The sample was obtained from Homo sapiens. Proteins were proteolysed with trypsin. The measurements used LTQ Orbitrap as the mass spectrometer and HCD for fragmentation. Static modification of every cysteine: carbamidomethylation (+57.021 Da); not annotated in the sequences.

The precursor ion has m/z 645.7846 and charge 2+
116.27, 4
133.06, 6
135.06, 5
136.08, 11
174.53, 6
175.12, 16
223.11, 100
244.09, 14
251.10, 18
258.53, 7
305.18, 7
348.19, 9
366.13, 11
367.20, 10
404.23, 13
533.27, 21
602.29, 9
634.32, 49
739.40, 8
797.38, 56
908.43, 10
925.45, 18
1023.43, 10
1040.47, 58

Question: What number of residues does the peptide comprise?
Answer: 10 residues.

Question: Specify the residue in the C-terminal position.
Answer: It is arginine (R).

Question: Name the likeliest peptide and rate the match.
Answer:
1) SYDQYTEQTR - 99%

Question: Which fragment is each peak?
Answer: a2+ = 223.11, y8+ = 1040.47, y6+ = 797.38, y5+ = 634.32, y4+ = 533.27, b2+ = 251.10, y7+ = 925.45, y1+ = 175.12, internal-DQ = 244.09, y3+ = 404.23, b3+ = 366.13, immonium Y = 136.08, y7-NH3+ = 908.43

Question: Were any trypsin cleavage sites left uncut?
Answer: There are none.

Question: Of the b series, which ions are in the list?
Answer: b2 and b3.

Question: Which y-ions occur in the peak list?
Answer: y1, y3, y4, y5, y6, y7 and y8.

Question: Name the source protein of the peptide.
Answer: Isoform 4 of Mediator of RNA polymerase II transcription subunit 25 (MED25, Q71SY5-4), residues 773 to 782.